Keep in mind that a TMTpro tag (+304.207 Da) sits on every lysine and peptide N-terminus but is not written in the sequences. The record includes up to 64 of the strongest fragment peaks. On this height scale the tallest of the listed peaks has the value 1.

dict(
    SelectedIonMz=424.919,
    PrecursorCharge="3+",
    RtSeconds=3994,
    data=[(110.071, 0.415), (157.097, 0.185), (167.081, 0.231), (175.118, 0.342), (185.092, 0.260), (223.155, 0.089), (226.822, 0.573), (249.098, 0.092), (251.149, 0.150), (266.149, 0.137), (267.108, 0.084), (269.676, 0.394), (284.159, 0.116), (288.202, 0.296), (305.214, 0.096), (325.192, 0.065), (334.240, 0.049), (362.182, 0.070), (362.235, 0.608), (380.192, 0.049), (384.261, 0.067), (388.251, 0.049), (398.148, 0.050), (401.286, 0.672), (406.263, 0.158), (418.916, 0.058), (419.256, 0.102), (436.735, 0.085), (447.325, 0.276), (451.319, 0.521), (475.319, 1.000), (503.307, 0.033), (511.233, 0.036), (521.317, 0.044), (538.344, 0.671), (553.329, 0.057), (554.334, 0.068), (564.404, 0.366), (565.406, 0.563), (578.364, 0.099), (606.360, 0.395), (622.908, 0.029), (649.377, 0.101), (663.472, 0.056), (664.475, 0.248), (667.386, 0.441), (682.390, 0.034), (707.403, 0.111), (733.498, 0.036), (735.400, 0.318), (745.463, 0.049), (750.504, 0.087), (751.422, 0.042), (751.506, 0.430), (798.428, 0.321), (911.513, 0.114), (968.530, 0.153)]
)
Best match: GLMEHLLR, probability 0.99
Modifications: only the fixed ones; Explained intensity: 63%; Bonds covered: 7 of 7; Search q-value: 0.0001; From protein: Putative peptide N-acetyltransferase (Bd1544, Q6MMS9); Taxon: Bdellovibrio bacteriovorus; Order not shown by the fragments: none
Fragment annotation: immonium H = 110.071; y1 = 175.118; internal-HL-CO = 223.155; internal-EH-H2O = 249.098; internal-HL = 251.149; internal-EH = 267.108; y4++ = 269.676; y2 = 288.202; intact tag = 305.214; y5-H2O++ = 325.192; a1 = 334.240; internal-EHL-H2O = 362.182; b1 = 362.235; internal-EHL = 380.192; y3-NH3 = 384.261; internal-MEH = 398.148; y3 = 401.286; p-H2O+++ = 418.916; b5++ = 436.735; a2 = 447.325; b2 = 475.319; internal-LMEH = 511.233; y4-NH3 = 521.317; y4 = 538.344; a3 = 578.364; b3 = 606.360; y5-H2O = 649.377; y5 = 667.386; a4 = 707.403; b4 = 735.400; y6 = 798.428; y7 = 911.513

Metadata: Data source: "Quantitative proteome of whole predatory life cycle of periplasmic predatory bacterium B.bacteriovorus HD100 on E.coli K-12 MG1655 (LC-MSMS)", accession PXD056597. Organism: Bdellovibrio bacteriovorus HD100. Protease for the digest: trypsin. Mass spectrometer: Orbitrap Fusion Lumos.